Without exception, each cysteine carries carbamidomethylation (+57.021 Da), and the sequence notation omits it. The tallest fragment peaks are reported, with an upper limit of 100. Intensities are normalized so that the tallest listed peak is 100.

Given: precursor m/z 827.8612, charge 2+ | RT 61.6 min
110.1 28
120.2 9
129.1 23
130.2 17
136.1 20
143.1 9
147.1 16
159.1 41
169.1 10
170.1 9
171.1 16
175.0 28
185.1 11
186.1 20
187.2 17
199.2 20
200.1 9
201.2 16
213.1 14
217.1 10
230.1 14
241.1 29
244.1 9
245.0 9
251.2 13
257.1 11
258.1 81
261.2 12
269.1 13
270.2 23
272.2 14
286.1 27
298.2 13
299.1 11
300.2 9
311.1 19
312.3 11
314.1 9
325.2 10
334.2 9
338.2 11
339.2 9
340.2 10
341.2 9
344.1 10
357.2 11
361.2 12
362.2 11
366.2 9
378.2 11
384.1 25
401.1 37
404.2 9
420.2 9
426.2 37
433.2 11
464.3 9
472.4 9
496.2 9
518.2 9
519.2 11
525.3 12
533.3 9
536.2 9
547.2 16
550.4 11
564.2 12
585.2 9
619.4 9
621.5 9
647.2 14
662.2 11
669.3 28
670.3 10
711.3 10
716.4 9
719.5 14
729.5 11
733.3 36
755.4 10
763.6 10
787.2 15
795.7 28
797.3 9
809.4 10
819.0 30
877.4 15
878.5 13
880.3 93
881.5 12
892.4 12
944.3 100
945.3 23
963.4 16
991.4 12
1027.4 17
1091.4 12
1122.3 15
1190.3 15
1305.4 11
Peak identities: y1 at 175.0, y2 at 361.2, y5 at 733.3, y7 at 944.3, y8 at 1091.4, b2 at 286.1, b3 at 401.1, b4 at 564.2, b5 at 711.3, y2-NH3 at 344.1, a2 at 258.1, a4 at 536.2, prec-H2O++ at 819.0, imm(Y) at 136.1, y7 13C at 945.3
Peptide: WVDYM[Oxidation]PNPQM[Oxidation]WR [near certain, 99%]
Mods: oxidation on M5 and oxidation on M10
Formula: C75H103N19O20S2
Theoretical neutral mass: 1653.7068 Da
Precursor error: +0.6 ppm
Explained intensity: 27%
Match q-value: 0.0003
Neutral mass: 1653.708 Da
Order not fixed by the main ion series: W1-V2, P6-N7, P8-M10

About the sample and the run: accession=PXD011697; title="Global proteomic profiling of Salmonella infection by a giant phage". Sample source (organism): Salmonella phage SPN3US. Conditions of this sample: material: cells; medium: M9CA medium with glucose. Proteins were subjected to digestion with trypsin. The instrument used was Orbitrap Fusion Lumos. The fragment scans are low resolution (about ±0.5 m/z).